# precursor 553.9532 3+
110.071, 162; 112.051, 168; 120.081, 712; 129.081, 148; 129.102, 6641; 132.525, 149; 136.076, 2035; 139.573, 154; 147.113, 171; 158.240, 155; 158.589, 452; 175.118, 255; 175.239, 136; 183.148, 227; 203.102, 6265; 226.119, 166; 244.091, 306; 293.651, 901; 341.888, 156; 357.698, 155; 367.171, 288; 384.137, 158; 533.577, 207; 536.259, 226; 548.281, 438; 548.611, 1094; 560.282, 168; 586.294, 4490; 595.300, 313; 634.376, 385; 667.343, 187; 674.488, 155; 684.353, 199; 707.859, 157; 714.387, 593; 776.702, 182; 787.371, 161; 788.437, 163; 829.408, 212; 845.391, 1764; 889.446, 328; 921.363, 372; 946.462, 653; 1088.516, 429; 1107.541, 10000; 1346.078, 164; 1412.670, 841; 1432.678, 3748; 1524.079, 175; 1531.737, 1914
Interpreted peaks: 586.29 is y5 | 1432.68 is y12 | 1531.74 is y13 | 293.65 is y5 2+ | 120.08 is immonium F | 946.46 is b8 | 714.39 is y6 | 548.28 is precursor-NH3 3+ | 595.30 is y10 2+ | 175.12 is y1 | 829.41 is y7 | 667.34 is b6-NH3 | 357.70 is y6 2+
Putative peptide: KVNEVNFDKPENAR (prob. 99%)
Modifications: none
Matched intensity: 29%
Cleavages seen: 7 of 13
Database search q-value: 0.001
Taxon: Escherichia coli
Residues whose order the peaks leave open: N3-E4, V5-F7, P10-A13

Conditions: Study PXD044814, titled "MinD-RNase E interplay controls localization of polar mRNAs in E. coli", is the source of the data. Biological source: Escherichia coli. Minicells purified and lysed; anti-GFP pull-down of MS2-GFP-bound mRNA-protein complexes; on-bead trypsin digestion, C18 stage tips; nano-UPLC (Easy-nLC1000) 240-min gradient on Q Exactive Plus, HCD; MaxQuant/Perseus analysis. Sample conditions: strain: chi1488 (minicell-producing); material: minicells (cell poles); extract: anti-GFP pull-down of MS2-GFP-bound RNA, on-bead tryptic digest. Protease for the digest: trypsin. The mass spectrometer used for acquisition was Q Exactive Plus. The peak lists were processed by MaxQuant, which moves fragments of known charge to their 1+ m/z.